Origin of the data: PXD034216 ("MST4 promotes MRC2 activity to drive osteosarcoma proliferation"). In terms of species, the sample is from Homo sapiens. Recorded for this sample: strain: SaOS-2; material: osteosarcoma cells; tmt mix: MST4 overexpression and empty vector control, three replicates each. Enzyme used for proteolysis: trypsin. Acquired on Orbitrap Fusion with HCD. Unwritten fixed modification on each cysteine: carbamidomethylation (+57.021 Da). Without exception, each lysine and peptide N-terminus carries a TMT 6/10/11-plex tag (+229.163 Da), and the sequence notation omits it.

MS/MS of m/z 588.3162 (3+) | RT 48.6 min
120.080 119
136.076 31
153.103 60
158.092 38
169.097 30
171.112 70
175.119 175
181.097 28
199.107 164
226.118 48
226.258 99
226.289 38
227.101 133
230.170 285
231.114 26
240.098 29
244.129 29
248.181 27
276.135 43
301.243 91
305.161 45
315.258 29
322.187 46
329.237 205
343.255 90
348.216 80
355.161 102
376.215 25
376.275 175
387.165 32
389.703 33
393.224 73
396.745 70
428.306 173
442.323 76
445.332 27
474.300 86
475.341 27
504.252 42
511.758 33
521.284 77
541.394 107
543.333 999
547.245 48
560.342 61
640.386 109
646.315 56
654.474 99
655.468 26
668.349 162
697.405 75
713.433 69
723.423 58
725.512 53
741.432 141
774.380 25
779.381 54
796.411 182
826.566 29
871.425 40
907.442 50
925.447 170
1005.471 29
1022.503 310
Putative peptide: VVDPTPEQFQAFR (almost certain)
Modifications: only the fixed ones
Molecular formula: C78[13C]4H124N19[15N]O23
Monoisotopic mass: 1761.9253 Da
Precursor error: +0.8 ppm
Explained intensity: 69%
Cleavages seen: 12 of 12
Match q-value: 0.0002
Protein: RAF proto-oncogene serine/threonine-protein kinase (RAF1, P04049)
Measured neutral mass: 1761.927 Da
Residues the ladder does not order: none
Peak identities: 543.33 -> b(3); 1022.50 -> y(8); 230.17 -> tag ion; 329.24 -> b(1); 796.41 -> y(6); 175.12 -> y(1); 428.31 -> b(2); 925.45 -> y(7); 199.11 -> int(PT); 668.35 -> y(5); 741.43 -> b(5); 227.10 -> int(PE); 120.08 -> immonium F; 640.39 -> b(4); 355.16 -> int(PEQ); 301.24 -> a(1); 521.28 -> y(4); 393.22 -> y(3); 171.11 -> int(PT-CO); 723.42 -> b(5)-H2O; 779.38 -> y(6)-NH3; 907.44 -> y(7)-H2O; 322.19 -> y(2); 305.16 -> y(2)-NH3; 276.14 -> int(QF); 504.25 -> y(4)-NH3; 158.09 -> y(1)-NH3; 511.76 -> y(8)^2+; 1005.47 -> y(8)-NH3; 181.10 -> int(PT-H2O)